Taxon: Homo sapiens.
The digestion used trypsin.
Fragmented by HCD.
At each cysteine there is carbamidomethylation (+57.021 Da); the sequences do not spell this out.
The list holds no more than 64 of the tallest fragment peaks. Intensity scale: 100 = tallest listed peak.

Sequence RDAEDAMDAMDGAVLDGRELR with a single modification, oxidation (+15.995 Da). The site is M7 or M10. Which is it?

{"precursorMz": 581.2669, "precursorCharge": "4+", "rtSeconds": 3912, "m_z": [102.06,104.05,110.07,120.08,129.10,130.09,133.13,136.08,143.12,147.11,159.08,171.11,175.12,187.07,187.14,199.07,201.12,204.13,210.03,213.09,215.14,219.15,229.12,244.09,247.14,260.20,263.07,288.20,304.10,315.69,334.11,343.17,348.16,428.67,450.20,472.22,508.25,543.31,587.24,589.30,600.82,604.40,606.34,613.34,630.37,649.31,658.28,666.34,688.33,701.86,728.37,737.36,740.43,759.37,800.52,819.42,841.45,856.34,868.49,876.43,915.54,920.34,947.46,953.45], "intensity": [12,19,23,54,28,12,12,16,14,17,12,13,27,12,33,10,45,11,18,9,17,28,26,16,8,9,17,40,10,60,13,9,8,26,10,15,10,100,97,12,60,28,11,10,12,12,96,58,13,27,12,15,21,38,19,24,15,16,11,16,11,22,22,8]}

It is on M7, making the peptide RDAEDAM[+15.9949]DAMDGAVLDGRELR. y12^2+ at 666.34, y13^2+ at 701.86 and y14^2+ at 759.37 can be matched with the modification on M7, but not with it on M10.

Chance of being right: 0.99
Ion assignments: 543.31 (y10^2+) | 587.24 (b5) | 658.28 (b6) | 600.82 (y11^2+) | 315.69 (y5^2+) | 666.34 (y12^2+) | 201.12 (internal-LD-CO) | 288.20 (y2) | 759.37 (y14^2+) | 701.86 (y13^2+) | 175.12 (y1) | 229.12 (internal-LD) | 920.34 (b8) | 104.05 (Imm-M) | 263.07 (internal-M[+15.9949]D) | 244.09 (internal-DGA) | 856.34 (b8-CH4SO) | 841.45 (y7-NH3) | 472.22 (b4) | 143.12 (internal-AV-CO) | 334.11 (internal-DAM[+15.9949]) | 171.11 (internal-AV) | 630.37 (y5) | 187.07 (internal-DA) | 159.08 (internal-DA-CO) | 102.06 (Imm-E) | 728.37 (y6-NH3) | 613.34 (y5-NH3) | 304.10 (internal-MDG) | 343.17 (b3)